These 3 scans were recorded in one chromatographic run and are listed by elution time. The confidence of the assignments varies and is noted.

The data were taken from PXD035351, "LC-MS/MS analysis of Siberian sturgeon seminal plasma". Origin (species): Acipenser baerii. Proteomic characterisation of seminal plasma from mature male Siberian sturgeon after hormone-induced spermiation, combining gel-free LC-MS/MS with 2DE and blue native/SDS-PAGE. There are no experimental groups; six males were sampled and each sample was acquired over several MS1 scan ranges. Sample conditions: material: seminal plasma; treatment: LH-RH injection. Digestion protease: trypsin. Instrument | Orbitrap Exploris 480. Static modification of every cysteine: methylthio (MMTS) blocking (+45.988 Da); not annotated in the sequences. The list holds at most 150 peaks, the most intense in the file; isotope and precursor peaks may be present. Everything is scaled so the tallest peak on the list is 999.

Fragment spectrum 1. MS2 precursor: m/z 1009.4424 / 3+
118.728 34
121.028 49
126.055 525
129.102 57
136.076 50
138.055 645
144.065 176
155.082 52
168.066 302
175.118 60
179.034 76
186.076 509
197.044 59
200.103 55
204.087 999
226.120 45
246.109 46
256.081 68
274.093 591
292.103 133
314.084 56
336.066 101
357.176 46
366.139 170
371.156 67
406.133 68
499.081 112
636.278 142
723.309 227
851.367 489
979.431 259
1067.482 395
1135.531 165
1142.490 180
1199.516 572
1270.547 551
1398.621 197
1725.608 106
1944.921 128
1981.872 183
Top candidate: SGTPGTDGGKGEPGNTGSAGAAGYQGASGMSGER [0.90]
Monoisotopic mass: 3025.3068 Da | Error: -0.5 ppm | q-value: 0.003 | Termini: one end was not made by the enzyme
Peak annotations: 175.118 y1, 636.278 y6, 723.309 y7, 851.367 y9, 979.431 y10, 1142.490 y11, 1199.516 y12, 1270.547 y13, 1398.621 y15, 246.109 b3, 200.103 internal-AGA, 357.176 internal-TPGT, 371.156 internal-PGTD, 136.076 immonium Y

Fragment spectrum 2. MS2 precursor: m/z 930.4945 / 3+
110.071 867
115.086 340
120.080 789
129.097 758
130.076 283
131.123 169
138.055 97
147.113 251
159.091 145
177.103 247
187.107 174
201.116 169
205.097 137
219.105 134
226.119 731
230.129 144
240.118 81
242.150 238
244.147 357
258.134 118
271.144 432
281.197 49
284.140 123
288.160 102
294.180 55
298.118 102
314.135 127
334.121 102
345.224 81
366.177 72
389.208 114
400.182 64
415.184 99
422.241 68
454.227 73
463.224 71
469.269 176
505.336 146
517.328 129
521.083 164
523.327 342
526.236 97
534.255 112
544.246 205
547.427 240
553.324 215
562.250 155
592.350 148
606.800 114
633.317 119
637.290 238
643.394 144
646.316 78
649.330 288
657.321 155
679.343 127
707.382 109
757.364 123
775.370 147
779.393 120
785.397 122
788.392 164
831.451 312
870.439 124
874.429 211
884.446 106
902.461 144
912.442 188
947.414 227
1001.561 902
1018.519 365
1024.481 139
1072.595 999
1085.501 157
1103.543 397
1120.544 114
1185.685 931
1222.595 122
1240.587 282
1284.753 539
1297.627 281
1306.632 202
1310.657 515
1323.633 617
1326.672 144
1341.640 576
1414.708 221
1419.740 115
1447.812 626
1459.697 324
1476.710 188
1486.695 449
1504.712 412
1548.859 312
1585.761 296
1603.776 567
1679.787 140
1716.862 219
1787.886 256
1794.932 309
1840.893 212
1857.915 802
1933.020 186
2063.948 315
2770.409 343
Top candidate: GSSGTKQEVTQHTYVLAGLQNMLGLR with an M+1 precursor [0.90]
Monoisotopic mass: 2787.4338 Da | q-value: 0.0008
Peak annotations: 345.224 y3, 831.451 y7, 1001.561 y9, 1072.595 y10, 1185.685 y11, 1284.753 y12, 1447.812 y13, 1548.859 y14, 646.316 b7, 775.370 b8, 874.429 b9, 1103.543 b11, 1240.587 b12, 1341.640 b13, 1504.712 b14, 1603.776 b15, 1716.862 b16, 1787.886 b17, 1323.633 b13-H2O, 1486.695 b14-H2O, 1585.761 b15-H2O, 1476.710 a14, 242.150 internal-LAG, 110.071 immonium H

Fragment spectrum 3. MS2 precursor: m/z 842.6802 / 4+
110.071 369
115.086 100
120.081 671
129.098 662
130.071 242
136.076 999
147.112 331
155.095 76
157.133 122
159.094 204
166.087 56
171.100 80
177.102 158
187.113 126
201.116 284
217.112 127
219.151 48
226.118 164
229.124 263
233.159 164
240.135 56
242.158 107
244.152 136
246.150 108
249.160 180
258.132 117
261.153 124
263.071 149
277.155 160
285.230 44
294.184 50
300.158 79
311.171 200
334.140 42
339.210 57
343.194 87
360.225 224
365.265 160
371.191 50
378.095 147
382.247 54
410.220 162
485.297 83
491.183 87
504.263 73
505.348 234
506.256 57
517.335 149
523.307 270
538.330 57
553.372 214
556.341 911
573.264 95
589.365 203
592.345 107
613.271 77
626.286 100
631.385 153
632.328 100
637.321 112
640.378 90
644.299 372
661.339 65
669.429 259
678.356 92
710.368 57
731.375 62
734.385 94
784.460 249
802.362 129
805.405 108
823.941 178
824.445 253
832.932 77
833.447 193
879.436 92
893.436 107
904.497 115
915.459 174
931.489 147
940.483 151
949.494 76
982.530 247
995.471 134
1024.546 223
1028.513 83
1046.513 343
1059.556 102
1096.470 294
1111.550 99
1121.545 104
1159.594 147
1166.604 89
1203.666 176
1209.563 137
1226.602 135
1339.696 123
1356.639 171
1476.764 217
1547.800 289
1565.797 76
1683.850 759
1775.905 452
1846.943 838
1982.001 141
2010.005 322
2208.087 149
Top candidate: GASDNKAPVLAW[+15.9949]IHAVEAYQALDM[+15.9949]DLPVNVK [0.75]; alternatively something unlisted [0.25]
Peak annotations: 147.112 y1, 360.225 y3, 556.341 y5, 669.429 y6, 784.460 y7, 931.489 y8, 1046.513 y9, 1159.594 y10, 573.264 b6, 644.299 b7, 1024.546 b11, 1226.602 b12, 1339.696 b13, 1476.764 b14, 1547.800 b15, 823.941 b16++, 1775.905 b17, 1846.943 b18, 2010.005 b19, 343.194 y3-NH3, 1028.513 y9-H2O, 626.286 b7-H2O, 504.263 b11-NH3++, 661.339 b13-H2O++, 879.436 b17-H2O++, 915.459 b18-NH3++, 1982.001 a19, 263.071 internal-DM[+15.9949], 300.158 internal-AVE, 311.171 internal-PVN, 371.191 internal-AVEA, 378.095 internal-DM[+15.9949]D, 491.183 internal-LDM[+15.9949]D, 110.071 immonium H, 136.076 immonium Y, 159.094 immonium W, 824.445 b16++ M+1